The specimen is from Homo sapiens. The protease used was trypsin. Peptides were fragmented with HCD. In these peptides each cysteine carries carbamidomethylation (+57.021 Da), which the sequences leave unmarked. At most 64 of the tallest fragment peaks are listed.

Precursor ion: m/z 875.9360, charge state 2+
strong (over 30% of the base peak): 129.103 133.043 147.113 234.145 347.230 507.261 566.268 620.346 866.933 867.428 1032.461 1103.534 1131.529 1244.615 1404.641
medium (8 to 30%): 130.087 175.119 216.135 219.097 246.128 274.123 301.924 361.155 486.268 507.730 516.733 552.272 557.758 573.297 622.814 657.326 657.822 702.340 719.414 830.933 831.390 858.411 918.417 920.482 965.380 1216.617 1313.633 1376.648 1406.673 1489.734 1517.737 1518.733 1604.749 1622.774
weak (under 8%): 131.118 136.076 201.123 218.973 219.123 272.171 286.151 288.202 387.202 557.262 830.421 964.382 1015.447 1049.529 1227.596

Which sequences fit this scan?
1) RETVSEESNVLCLSK (99%)

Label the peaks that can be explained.
234.145 y2
1244.615 b11
507.261 y4
1131.529 b10
867.428 precursor-NH3++
1032.461 b9
566.268 b10++
147.113 y1
129.103 y1-H2O
347.230 y3
620.346 y5
1404.641 b12
866.933 precursor-H2O++
1103.534 a10
133.043 immonium C(cam)
831.390 b7
1518.733 b13 13C
1517.737 b13
1216.617 a11
702.340 b6
516.733 b9++
130.087 y1-NH3
216.135 y2-H2O
274.123 int LC
507.730 b9-H2O++
1489.734 a13
486.268 b4
361.155 int CLS
1604.749 b14
246.128 int LC-CO
918.417 b8
622.814 b11++
1376.648 a12
920.482 y8
719.414 y6
573.297 b5
557.758 b10-NH3++
1049.529 y9
387.202 b3
286.151 b2
557.262 b10-H2O++
201.123 int TV
1227.596 b11-NH3